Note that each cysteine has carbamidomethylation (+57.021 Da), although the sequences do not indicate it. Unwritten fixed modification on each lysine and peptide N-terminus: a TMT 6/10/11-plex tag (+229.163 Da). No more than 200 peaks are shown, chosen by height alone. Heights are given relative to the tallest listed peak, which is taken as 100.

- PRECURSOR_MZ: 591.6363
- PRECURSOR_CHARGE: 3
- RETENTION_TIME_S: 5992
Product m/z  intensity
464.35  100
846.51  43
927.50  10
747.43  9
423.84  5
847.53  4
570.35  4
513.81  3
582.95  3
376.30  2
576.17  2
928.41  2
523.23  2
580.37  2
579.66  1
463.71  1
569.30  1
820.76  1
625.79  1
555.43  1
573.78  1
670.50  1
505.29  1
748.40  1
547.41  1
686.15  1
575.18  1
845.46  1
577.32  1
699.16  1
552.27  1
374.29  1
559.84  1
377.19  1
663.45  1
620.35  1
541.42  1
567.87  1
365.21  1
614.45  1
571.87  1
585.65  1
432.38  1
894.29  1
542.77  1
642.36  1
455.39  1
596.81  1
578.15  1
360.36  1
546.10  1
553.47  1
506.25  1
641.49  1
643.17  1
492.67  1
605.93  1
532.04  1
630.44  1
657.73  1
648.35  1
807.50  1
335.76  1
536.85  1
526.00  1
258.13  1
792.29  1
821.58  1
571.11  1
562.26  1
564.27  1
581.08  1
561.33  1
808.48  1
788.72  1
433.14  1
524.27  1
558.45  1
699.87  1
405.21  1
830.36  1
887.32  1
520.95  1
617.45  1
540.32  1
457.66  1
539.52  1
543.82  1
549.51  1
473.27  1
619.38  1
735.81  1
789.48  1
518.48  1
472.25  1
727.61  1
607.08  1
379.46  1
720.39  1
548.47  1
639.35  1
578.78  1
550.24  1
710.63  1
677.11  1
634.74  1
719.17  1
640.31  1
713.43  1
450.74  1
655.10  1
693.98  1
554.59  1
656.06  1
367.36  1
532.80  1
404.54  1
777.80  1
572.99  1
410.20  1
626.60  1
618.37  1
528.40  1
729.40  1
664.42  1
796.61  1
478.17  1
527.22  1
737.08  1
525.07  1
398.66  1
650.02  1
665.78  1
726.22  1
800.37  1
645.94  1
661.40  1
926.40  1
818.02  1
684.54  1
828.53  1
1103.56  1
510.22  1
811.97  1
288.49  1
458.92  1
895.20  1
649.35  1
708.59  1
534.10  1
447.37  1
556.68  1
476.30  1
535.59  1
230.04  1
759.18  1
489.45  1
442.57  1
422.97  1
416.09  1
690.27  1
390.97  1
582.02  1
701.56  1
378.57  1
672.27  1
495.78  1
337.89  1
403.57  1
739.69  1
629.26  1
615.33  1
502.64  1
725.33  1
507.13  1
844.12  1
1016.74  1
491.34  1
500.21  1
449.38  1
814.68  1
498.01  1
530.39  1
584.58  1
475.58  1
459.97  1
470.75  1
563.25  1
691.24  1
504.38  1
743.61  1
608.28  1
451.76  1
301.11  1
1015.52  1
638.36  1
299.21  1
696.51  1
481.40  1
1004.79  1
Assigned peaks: 376.30 = y1 | 927.50 = y5 | 464.35 = y5^2+ | 513.81 = y6^2+ | 747.43 = b5 | 846.51 = b6 | 423.84 = b6^2+ | 377.19 = y1 isotope | 748.40 = b5 isotope | 847.53 = b6 isotope | 928.41 = y5 isotope
ID: TDDSVVPCFM[+15.9949]K - 0.99
Molecular formula: C71[13C]8H127N15[15N]2O24S2 | Explained intensity: 68% | Bond coverage: 3 of 10 | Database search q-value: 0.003 | Measured neutral mass: 1771.887 Da

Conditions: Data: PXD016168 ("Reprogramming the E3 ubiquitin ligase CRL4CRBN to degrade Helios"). Organism: Homo sapiens. Sample conditions: run type: fraction series; strain: Jurkat; material: cells; health: T-cell acute lymphoblastic leukemia cell line; time: 4 hours; tmt channels: vehicle (DMSO) x3, ALV1 1 µM, ALV2 1 µM; fraction: 22. Protease: trypsin. Instrument = Orbitrap Fusion Lumos; fragmentation = CID. Low-resolution MS/MS; allow 0.5 m/z on fragment masses.